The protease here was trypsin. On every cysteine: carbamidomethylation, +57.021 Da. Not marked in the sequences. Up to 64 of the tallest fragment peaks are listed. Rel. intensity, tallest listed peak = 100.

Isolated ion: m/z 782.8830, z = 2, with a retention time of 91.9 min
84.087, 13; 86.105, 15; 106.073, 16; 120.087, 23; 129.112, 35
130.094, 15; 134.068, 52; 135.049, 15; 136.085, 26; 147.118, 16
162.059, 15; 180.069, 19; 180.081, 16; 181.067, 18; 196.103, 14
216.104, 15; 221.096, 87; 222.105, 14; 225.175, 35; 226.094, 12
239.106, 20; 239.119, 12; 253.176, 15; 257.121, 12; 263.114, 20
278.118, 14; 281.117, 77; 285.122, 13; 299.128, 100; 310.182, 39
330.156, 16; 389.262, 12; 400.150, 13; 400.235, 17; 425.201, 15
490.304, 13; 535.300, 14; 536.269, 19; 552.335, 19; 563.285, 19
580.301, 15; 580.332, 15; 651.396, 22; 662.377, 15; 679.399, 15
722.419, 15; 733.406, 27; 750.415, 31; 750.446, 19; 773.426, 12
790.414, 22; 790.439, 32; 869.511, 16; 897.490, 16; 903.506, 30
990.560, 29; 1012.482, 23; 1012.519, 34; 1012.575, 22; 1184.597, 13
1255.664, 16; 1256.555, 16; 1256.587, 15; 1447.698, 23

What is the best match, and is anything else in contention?
RLFYVAFDQDYK (firm, 99%)

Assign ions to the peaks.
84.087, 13 ?; 86.105, 15 ?; 106.073, 16 ?; 120.087, 23 ?; 129.112, 35 a1
130.094, 15 ?; 134.068, 52 ?; 135.049, 15 ?; 136.085, 26 ?; 147.118, 16 y1
162.059, 15 ?; 180.069, 19 ?; 180.081, 16 ?; 181.067, 18 ?; 196.103, 14 ?
216.104, 15 ?; 221.096, 87 ?; 222.105, 14 ?; 225.175, 35 ?; 226.094, 12 ?
239.106, 20 ?; 239.119, 12 ?; 253.176, 15 b2-NH3; 257.121, 12 ?; 263.114, 20 ?
278.118, 14 ?; 281.117, 77 ?; 285.122, 13 ?; 299.128, 100 ?; 310.182, 39 y2
330.156, 16 ?; 389.262, 12 a3; 400.150, 13 ?; 400.235, 17 b3-NH3; 425.201, 15 y3
490.304, 13 ?; 535.300, 14 ?; 536.269, 19 ?; 552.335, 19 a4; 563.285, 19 b4-NH3
580.301, 15 ?; 580.332, 15 b4; 651.396, 22 a5; 662.377, 15 b5-NH3; 679.399, 15 b5
722.419, 15 ?; 733.406, 27 b6-NH3; 750.415, 31 b6; 750.446, 19 ?; 773.426, 12 ?
790.414, 22 ?; 790.439, 32 ?; 869.511, 16 a7; 897.490, 16 b7; 903.506, 30 ?
990.560, 29 ?; 1012.482, 23 ?; 1012.519, 34 b8; 1012.575, 22 ?; 1184.597, 13 ?
1255.664, 16 ?; 1256.555, 16 ?; 1256.587, 15 ?; 1447.698, 23 ?